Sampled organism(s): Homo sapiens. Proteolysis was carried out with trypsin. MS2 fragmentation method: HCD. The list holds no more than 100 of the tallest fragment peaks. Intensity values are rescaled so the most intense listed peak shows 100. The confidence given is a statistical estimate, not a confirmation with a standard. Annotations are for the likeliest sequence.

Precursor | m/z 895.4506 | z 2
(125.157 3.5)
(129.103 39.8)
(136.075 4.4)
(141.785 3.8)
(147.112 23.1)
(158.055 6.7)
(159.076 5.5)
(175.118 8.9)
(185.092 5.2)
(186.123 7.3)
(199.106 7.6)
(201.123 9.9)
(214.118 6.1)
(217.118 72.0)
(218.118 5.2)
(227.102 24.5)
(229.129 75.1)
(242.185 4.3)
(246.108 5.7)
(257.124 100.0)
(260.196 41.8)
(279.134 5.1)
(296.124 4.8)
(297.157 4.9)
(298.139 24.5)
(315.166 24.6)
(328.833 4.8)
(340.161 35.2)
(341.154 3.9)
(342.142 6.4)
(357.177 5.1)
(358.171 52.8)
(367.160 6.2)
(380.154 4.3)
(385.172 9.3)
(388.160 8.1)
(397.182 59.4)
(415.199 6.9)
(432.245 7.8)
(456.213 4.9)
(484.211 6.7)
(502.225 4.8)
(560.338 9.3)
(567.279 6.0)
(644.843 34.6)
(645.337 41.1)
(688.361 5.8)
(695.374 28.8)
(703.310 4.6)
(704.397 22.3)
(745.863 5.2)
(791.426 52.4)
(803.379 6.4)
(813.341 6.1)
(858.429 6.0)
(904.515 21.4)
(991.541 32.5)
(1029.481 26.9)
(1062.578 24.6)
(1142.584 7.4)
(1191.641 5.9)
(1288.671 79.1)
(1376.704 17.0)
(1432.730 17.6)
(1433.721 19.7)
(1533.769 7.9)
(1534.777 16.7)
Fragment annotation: 147.112 is y1 +K, 260.196 is y2 +L, 432.245 is y4 +GD, 560.338 is y5 +K, 704.397 is y7 +GS, 791.426 is y8 +S, 904.515 is y9 +I, 991.541 is y10 +S, 1062.578 is y11 +A, 1191.641 is y12 +E, 1288.671 is y13 +P, 644.843 is y13++, 688.361 is y14++ +S, 1432.730 is y15 +G, 1533.769 is y16 +T, 158.055 is b2 +[+43.0058]-GG, 257.124 is b3 +V, 358.171 is b4 +T, 415.199 is b5 +G, 502.225 is b6 +S, 129.103 is y1-H2O, 242.185 is y2-H2O, 340.161 is b4-H2O, 397.182 is b5-H2O, 484.211 is b6-H2O, 229.129 is a3, 159.076 is TG internal, 185.092 is SP internal, 186.123 is KG internal, 199.106 is PE-CO internal, 201.123 is VT internal, 227.102 is PE internal, 246.108 is TGS internal, 298.139 is PEA internal, 315.166 is GVTG internal, 385.172 is SPEA internal, 1433.721 is y15 M+1
Match: [+43.0058]-GGVTGSPEASISGSKGDLK
Est. probability: 99%
Elemental formula: C73H124N22O30 | Bond coverage: 15 of 18 | From protein: Neuroblast differentiation-associated protein AHNAK (AHNAK, Q09666) | Protein positions: 5726-5744 | Precursor neutral mass: 1788.887 Da